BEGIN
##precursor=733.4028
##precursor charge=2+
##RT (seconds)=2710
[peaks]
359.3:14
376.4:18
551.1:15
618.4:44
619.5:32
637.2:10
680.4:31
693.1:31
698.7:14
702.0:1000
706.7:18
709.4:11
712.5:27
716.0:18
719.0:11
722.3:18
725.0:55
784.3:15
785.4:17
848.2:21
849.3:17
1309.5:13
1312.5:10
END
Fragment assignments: y1 (376.4), y3 (618.4)
Candidate: [TMT6plex]-EIM[Oxidation]NDLEK[TMT6plex]
Match probability: 90%
Competing matches: none
Modified residues: a TMT 6/10/11-plex tag on the N-terminus, oxidation on M3 and a TMT 6/10/11-plex tag on K8 | Chemical formula: C57[13C]8H110N12[15N]2O21S | Intensity explained: 4% | Protein: DNA mismatch repair protein Msh2 (MSH2, P43246) | Residues: 483-490 | Protein's organism: Homo sapiens | Measured neutral mass: 1464.791 Da | Residues the ladder does not order: E1-D5, L6-E7

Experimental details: This sample is of Homo sapiens origin. Sample details: run type: fraction series; material: hiPSC-derived pancreatic endocrine cells and adult pancreatic islets (mixed in TMT pool); extract: basic pH reversed-phase peptide fraction. Proteolytic enzyme: trypsin. Measured on Orbitrap Fusion (CID). The fragment scans are low resolution (about ±0.5 m/z).